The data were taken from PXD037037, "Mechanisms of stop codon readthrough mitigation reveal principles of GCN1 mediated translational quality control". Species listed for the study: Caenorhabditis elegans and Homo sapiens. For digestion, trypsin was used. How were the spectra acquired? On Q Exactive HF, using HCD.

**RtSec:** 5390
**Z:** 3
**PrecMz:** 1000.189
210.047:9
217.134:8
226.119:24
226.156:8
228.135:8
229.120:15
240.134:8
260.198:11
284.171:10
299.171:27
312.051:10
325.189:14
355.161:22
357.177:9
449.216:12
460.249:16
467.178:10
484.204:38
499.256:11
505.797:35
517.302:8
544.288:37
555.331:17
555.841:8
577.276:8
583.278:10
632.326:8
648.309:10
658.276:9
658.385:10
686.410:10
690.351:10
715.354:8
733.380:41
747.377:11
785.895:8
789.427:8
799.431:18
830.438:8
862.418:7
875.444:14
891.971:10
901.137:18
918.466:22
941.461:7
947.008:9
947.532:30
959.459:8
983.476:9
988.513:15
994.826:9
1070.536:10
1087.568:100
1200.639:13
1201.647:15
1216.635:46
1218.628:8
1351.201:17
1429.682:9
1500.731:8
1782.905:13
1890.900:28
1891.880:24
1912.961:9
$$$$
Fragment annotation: y2 (284.171) | y4 (499.256) | y6 (733.380) | y7 (862.418) | y10 (1200.639) | y15 (1782.905) | y15^2 (891.971) | b3 (299.171) | b6 (648.309) | b7 (747.377) | b8 (875.444) | b9 (988.513) | b10 (1087.568) | b10^2 (544.288) | b11 (1216.635) | b14^2 (785.895) | y6-H2O (715.354) | y9-NH3 (1070.536) | internal-EPQ (355.161) | internal-PDHV (449.216) | internal-EPQE (484.204) | internal-PDHVQ (577.276) | internal-PDHVQI (690.351) | y10+i (1201.647)
Interpretation: NALPDHVQIVEPQEEVLPKEPHSQHK
Est. probability: 99%
Could also be: n/a
Elemental formula: C132H208N38O42; Calculated monoisotopic mass: 2997.5308 Da; Bonds covered: 13 of 25; Source protein: Small ribosomal subunit protein uS3 (rps-3, P48152); Protein positions: 204-229; Precursor neutral mass: 2997.545 Da; Order not fixed by the main ion series: N1-L3, P4-H6, P12-E14, E15-V16, L17-K19, P21-H22, S23-Q24, H25-K26